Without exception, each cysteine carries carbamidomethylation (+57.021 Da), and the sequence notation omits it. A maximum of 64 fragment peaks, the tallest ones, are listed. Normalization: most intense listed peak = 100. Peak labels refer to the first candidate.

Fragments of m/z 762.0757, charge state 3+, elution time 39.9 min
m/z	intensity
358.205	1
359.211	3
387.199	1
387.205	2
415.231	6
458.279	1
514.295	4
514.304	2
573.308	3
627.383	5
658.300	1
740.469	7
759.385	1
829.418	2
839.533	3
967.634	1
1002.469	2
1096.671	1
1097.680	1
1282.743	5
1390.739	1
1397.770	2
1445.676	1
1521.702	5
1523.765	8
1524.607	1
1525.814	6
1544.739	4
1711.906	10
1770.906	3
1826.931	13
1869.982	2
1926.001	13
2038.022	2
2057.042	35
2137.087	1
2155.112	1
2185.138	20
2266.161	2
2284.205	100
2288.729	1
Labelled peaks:
ion	m/z
y_3	358.205
b_3	359.211
y_4	415.231
b_4	458.279
y_5	514.295
b_5	573.308
y_6	627.383
y_7	740.469
b_6	759.385
b_14²⁺	829.418
y_8	839.533
y_9	967.634
b_8	1002.469
y_10	1096.671
y_10+i	1097.680
y_12	1282.743
y_13	1397.770
b_12	1445.676
y_14	1525.814
b_13	1544.739
y_15	1711.906
b_15	1770.906
y_16	1826.931
b_16	1869.982
y_17	1926.001
y_18	2057.042
y_19	2185.138
p	2284.205
Likeliest peptide: VKMVDWQDGEEKVIIVGPNK (near certain, 99%)
Modified residues: none; Elemental formula: C102H166N26O31S; Explained intensity: 90%; Cleavages seen: 16 of 19

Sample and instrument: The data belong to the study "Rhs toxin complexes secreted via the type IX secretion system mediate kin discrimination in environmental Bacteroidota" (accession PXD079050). The origin of the sample is Chryseobacterium nematophagum. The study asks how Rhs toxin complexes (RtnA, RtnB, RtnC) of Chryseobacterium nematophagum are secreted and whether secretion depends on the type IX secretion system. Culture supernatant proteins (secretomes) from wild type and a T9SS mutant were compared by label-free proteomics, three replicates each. Recorded for this sample: material: culture supernatant (secreted proteins); genotype: wild type; time: overnight culture; extract: TCA precipitation. The protease used was trypsin. Spectrometer: timsTOF HT.